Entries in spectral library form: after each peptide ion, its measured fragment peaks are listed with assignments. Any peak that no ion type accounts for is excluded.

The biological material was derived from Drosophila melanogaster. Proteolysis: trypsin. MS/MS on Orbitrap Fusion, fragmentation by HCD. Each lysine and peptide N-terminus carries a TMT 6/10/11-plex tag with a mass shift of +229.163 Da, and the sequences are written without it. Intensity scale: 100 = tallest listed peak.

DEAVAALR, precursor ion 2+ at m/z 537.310
157.108=2 <y1-H2O>,
157.133=5 <internal AL-CO>,
158.092=18 <y1-NH3>,
175.119=85 <y1>,
185.128=5 <internal AL>,
201.087=2 <internal EA>,
230.170=26 <tag ion>,
242.149=4 <internal AVA>,
256.165=2 <internal AAL>,
271.176=19 <y2-NH3>,
288.202=9 <y2>,
300.155=3 <internal EAV>,
313.186=2 <internal AVAA>,
342.213=9 <y3-NH3>,
345.196=25 <b1>,
359.239=5 <y3>,
371.192=2 <internal EAVA>,
413.250=5 <y4-NH3>,
430.276=10 <y4>,
446.244=10 <a2>,
474.239=26 <b2>,
517.281=8 <a3>,
528.305=7 <p-H2O++>,
529.345=8 <y5>,
545.276=58 <b3>,
600.382=26 <y6>,
616.349=12 <a4>,
644.344=71 <b4>,
687.386=6 <a5>,
711.413=4 <y7-H2O>,
715.381=100 <b5>,
729.424=50 <y7>,
758.423=7 <a6>,
786.418=80 <b6>,
871.508=3 <a7>,
899.503=8 <b7>
Match probability: 0.99

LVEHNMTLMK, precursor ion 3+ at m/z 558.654
218.096=3 <internal NM-CO>,
230.170=25 <tag ion>,
246.091=3 <internal NM>,
249.098=1 <internal EH-H2O>,
252.109=5 <internal HN>,
267.109=2 <internal EH>,
315.259=5 <a1>,
329.128=4 <internal NMT-H2O>,
343.254=16 <b1>,
345.710=3 <b4-H2O++>,
347.138=1 <internal NMT>,
354.715=59 <b4++>,
376.275=41 <y1>,
402.732=4 <b5-H2O++>,
403.223=1 <b5-NH3++>,
411.737=72 <b5++>,
414.327=3 <a2>,
442.323=22 <b2>,
477.258=6 <b6++>,
507.316=62 <y2>,
518.776=14 <b7-H2O++>,
519.277=15 <b7-H2O++ 13C>,
527.781=2 <b7++>,
528.283=3 <b7++ 13C>,
543.371=11 <a3>,
571.365=100 <b3>,
620.401=39 <y3>,
680.430=7 <a4>,
703.438=2 <y4-H2O>,
708.425=19 <b4>,
721.449=36 <y4>,
822.468=4 <b5>,
834.479=2 <y5-H2O>,
852.489=12 <y5>,
966.533=4 <y6>
Match probability: 0.99

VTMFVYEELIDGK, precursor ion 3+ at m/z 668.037
120.081=6 <immonium F>,
136.075=42 <immonium Y>,
199.180=3 <internal LI-CO>,
215.138=2 <internal EL-CO>,
227.174=2 <internal LI>,
230.169=14 <tag ion>,
235.143=1 <internal VY-CO>,
241.081=5 <internal EE-H2O>,
243.133=2 <internal EL>,
259.092=9 <internal EE>,
263.138=3 <internal VY>,
265.117=7 <internal YE-CO>,
293.112=20 <internal YE>,
301.243=2 <a1>,
329.238=6 <b1>,
376.275=12 <y1>,
404.144=2 <internal YEE-H2O>,
422.154=7 <internal YEE>,
430.285=6 <b2>,
433.296=58 <y2>,
530.312=4 <y3-H2O>,
533.330=2 <a3>,
543.314=2 <b3-H2O>,
548.323=66 <y3>,
561.325=21 <b3>,
661.406=33 <y4>,
680.398=7 <a4>,
708.393=64 <b4>,
774.490=6 <y5>,
779.467=6 <a5>,
807.461=100 <b5>,
903.532=3 <y6>,
942.531=2 <a6>,
970.525=23 <b6>,
1071.568=2 <a7>,
1099.566=17 <b7>,
1200.614=2 <a8>,
1228.608=20 <b8>
Match probability: 0.99

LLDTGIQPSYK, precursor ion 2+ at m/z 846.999
136.075=10 <immonium Y>,
230.170=100 <tag ion>,
313.150=5 <internal QPS>,
315.258=25 <a1>,
343.253=39 <b1>,
376.274=36 <y1>,
428.342=4 <a2>,
456.337=15 <b2>,
539.337=15 <y2>,
571.363=57 <b3>,
626.369=7 <y3>,
672.412=12 <b4>,
723.422=93 <y4>,
729.432=36 <b5>,
814.522=17 <a6>,
833.469=5 <y5-H2O>,
834.454=16 <y5-NH3>,
837.995=6 <p-H2O++>,
842.516=27 <b6>,
851.481=13 <y5>,
942.579=8 <a7>,
964.562=4 <y6>,
970.574=36 <b7>,
1021.585=10 <y7>,
1122.632=16 <y8>,
1237.659=9 <y9>,
1350.744=6 <y10>
Match probability: 0.99